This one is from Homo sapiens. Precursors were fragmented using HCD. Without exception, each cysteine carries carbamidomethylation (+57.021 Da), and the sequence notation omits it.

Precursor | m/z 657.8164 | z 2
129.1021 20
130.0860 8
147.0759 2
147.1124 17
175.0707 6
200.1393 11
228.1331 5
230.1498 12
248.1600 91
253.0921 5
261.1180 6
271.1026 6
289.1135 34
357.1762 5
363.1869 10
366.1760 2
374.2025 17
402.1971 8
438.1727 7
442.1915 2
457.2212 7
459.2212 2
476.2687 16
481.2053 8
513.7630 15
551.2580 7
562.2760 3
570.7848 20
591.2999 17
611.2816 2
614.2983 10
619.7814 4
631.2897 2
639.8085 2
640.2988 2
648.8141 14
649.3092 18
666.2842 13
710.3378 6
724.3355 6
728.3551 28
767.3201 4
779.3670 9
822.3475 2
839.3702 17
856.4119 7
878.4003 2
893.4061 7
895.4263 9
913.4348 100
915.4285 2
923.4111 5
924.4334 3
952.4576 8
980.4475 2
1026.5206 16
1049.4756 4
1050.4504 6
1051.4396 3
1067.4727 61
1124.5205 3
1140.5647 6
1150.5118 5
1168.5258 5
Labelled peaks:
147.1124 → y1
248.1600 → y2
363.1869 → y3
476.2687 → y4
591.2999 → y5
728.3551 → y6
856.4119 → y7
913.4348 → y8
457.2212 → y8++
1026.5206 → y9
513.7630 → y9++
1140.5647 → y10
570.7848 → y10++
614.2983 → y11++
175.0707 → b2
289.1135 → b3
402.1971 → b4
459.2212 → b5
724.3355 → b7
839.3702 → b8
1067.4727 → b10
1168.5258 → b11
129.1021 → y1-H2O
130.0860 → y1-NH3
230.1498 → y2-H2O
895.4263 → y8-H2O
562.2760 → y10-NH3++
271.1026 → b3-H2O
442.1915 → b5-NH3
1050.4504 → b10-NH3
1150.5118 → b11-H2O
147.0759 → a2
261.1180 → a3
374.2025 → a4
648.8141 → p-H2O++
649.3092 → p-NH3++
200.1393 → internal-NI-CO
228.1331 → internal-NI
253.0921 → internal-HD
366.1760 → internal-HDL
438.1727 → internal-GQHD
481.2053 → internal-HDLD
Candidates:
1. SSNIGQHDLDTK (prob. 99%)
Modifications: none
Molecular formula: C53H87N17O22
Mass error: -2.2 ppm
Matched intensity: 87%
Bond coverage: 11 of 11
From protein: Translation initiation factor IF-3, mitochondrial (MTIF3, Q9H2K0)
Protein's organism: Homo sapiens
Measured neutral mass: 1313.618 Da
Order taken from the database: none